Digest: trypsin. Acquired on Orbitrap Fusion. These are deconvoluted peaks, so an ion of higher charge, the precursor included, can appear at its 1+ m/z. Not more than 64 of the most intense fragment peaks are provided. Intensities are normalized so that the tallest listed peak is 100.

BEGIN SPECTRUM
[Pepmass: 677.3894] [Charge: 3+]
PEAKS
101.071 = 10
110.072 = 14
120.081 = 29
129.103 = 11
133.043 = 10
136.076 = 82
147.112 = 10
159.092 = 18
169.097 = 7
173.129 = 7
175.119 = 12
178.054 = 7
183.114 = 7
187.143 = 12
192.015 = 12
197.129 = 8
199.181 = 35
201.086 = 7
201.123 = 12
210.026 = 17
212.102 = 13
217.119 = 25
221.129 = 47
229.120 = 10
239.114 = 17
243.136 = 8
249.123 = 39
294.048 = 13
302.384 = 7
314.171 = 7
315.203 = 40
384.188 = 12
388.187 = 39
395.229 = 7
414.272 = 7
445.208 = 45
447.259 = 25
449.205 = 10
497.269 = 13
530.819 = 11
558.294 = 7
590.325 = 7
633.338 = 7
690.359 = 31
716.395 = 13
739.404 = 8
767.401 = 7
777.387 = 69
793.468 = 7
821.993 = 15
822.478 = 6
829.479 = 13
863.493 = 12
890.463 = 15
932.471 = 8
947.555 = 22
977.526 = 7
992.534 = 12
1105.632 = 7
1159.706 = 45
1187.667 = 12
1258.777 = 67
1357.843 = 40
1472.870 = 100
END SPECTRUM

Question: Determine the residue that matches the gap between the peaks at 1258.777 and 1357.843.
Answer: The distance between the peaks is 99.066, which fits the residue mass of valine (V), 99.068.

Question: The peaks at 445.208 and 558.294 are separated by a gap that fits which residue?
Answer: The residue matching the gap of 113.086 is leucine or isoleucine (L/I), residue mass 113.084.

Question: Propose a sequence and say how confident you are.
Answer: [Gln->pyro-Glu]-QIYGLDVVVIPTHRPIAR
Conf.: confident, 99%

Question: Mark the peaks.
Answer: 101.071: immonium Q; 110.072: immonium H; 136.076: immonium Y; 175.119: y(1); 197.129: a(2); 201.123: internal LD-CO; 229.120: internal LD; 239.114: internal TH; 314.171: internal DVV; 388.187: b(3); 445.208: b(4); 447.259: internal IYGL; 449.205: internal YGLD; 530.819: y(9)^2+; 558.294: b(5); 821.993: y(15)^2+; 947.555: y(8); 1159.706: y(10); 1258.777: y(11); 1357.843: y(12); 1472.870: y(13)

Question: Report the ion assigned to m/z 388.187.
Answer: The peak at m/z 388.187 belongs to b(3), i.e. the first 3 residues (QIY), charge 1+.

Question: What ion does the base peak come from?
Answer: The signal at m/z 1472.870 corresponds to y(13), namely the last 13 residues (DVVVIPTHRPIAR), charge 1+.

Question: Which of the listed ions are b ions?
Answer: b3, b4 and b5.